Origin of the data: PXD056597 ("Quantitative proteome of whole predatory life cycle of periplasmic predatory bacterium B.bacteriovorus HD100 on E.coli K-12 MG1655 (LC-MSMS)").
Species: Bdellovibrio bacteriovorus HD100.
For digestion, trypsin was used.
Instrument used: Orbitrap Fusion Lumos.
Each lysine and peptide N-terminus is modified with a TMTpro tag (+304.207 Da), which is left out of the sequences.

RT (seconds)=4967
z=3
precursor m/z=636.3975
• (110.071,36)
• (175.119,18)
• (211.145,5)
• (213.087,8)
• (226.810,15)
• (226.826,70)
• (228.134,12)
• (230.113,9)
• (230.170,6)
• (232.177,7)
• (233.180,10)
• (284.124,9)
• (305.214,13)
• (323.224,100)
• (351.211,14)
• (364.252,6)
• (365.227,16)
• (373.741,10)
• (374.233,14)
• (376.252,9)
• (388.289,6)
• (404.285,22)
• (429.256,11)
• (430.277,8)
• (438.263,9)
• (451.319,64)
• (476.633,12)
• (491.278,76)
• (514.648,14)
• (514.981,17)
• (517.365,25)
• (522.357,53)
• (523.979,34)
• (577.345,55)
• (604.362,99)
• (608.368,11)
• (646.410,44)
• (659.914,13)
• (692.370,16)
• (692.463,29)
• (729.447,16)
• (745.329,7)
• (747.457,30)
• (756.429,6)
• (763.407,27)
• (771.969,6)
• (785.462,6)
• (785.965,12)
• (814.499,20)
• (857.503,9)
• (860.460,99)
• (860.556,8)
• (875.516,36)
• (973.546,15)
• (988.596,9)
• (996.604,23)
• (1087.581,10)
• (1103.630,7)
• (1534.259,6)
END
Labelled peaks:
| m/z | ion |
|---|---|
| 305.214 | whole tag |
| 404.285 | b1 |
| 451.319 | y1 |
| 517.365 | b2 |
| 522.357 | y2 |
| 646.410 | b3 |
| 692.463 | y4 |
| 729.447 | b4-H2O |
| 747.457 | b4 |
| 857.503 | b5-H2O |
| 875.516 | b5 |
| 988.596 | b6 |
ID: VLETQLNLGLAK (firm)
Modifications: only the fixed ones | Elemental formula: C74[13C]14H153N17[15N]4O24 | Monoisotopic mass: 1906.1748 Da | Matched intensity: 26% | Bonds covered: 9 of 11 | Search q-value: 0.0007 | Source protein: Triosephosphate isomerase (tpiA, Q6MP18) | Organism: Bdellovibrio bacteriovorus | Order taken from the database: N7-L8, G9-L10